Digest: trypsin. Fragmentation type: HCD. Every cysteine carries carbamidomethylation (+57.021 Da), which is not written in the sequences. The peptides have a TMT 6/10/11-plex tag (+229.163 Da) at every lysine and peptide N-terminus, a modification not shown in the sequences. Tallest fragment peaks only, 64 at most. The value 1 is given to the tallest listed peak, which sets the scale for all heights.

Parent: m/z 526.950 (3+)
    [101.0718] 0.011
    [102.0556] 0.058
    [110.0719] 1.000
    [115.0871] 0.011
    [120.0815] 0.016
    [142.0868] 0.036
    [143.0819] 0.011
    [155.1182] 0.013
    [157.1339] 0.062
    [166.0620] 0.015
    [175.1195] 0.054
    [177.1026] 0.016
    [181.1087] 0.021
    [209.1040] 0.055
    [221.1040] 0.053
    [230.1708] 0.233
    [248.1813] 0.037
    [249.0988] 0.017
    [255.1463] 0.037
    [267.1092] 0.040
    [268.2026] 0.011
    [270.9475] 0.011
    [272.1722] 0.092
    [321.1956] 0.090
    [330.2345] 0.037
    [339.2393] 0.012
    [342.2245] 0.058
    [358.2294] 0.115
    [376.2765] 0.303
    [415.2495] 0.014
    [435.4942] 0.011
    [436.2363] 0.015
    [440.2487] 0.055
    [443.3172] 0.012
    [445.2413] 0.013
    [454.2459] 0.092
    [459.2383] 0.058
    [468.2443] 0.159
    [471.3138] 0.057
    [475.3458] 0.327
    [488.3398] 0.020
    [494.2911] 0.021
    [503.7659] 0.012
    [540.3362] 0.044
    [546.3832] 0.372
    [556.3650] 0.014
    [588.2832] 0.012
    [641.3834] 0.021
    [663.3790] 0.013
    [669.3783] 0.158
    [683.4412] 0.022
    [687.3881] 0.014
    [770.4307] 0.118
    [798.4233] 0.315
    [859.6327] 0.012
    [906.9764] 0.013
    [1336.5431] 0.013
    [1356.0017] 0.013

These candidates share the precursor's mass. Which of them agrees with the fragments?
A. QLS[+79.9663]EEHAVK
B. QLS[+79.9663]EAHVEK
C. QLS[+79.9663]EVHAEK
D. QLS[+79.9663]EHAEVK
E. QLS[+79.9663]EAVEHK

A fits best. In terms of matched b and y ions, the counts are 7 for A, 3 for B, 3 for C, 4 for D and 3 for E.

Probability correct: 99%
Annotated peaks: 110.0719 [imm(H)] | 546.3832 [y3] | 475.3458 [y2] | 798.4233 [b5-H3PO4] | 376.2765 [y1] | 230.1708 [whole tag] | 468.2443 [b6-H3PO4²⁺] | 669.3783 [b4-H3PO4] | 358.2294 [b1] | 102.0556 [imm(E)] | 342.2245 [y4²⁺] | 471.3138 [b2] | 209.1040 [internal HA] | 540.3362 [b3-H3PO4] | 267.1092 [internal EH] | 330.2345 [a1] | 683.4412 [y4] | 494.2911 [parent-H3PO4³⁺] | 181.1087 [internal HA-CO] | 249.0988 [internal EH-H2O] | 503.7659 [b7-H3PO4²⁺] | 443.3172 [a2] | 101.0718 [imm(Q)]